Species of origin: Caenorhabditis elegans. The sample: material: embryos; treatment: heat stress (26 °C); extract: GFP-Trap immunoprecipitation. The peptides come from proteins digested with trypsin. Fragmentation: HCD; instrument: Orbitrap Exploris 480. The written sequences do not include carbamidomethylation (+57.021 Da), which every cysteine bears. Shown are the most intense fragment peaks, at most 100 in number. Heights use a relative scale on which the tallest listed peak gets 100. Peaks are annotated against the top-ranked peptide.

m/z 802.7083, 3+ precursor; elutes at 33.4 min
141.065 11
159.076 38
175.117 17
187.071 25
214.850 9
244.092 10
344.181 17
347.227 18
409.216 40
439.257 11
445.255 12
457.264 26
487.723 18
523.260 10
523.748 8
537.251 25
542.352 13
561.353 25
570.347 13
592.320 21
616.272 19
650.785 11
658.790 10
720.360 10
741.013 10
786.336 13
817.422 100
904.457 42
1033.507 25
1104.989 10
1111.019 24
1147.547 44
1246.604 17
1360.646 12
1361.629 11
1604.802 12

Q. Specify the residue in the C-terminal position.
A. R (arginine).

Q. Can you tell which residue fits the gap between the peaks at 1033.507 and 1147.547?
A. Observed difference: 114.040. Matching residue: asparagine (N). Residue mass: 114.043.

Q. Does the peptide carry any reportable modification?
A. Yes, list oxidation on M7.

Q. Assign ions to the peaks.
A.
ion	m/z
y1 +R	175.117
y4 +AAQ	445.255
y5 +F	592.320
y7 +PQ	817.422
y7++	409.216
y8 +S	904.457
y9 +E	1033.507
y10 +N	1147.547
y11 +V	1246.604
y12 +N	1360.646
y14 +PF	1604.802
b2 +GE	187.071
b14-H2O++	786.336
a2	159.076
internal-NE	244.092
internal-PDKQM(+15.99)	616.272

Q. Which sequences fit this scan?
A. GEPDKQM(+15.99)PFNVNESPQFAAQR
P(correct): 99%

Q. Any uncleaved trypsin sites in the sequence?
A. No cut occurred after K5, so the count is 1.

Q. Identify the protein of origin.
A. Ubiquitin fusion degradation protein 3 homolog (ufd-3, G5EES6), residues 444 to 464.

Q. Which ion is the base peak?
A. That's y7 at m/z 817.422, in other words the last 7 residues (PQFAAQR), charge 1+.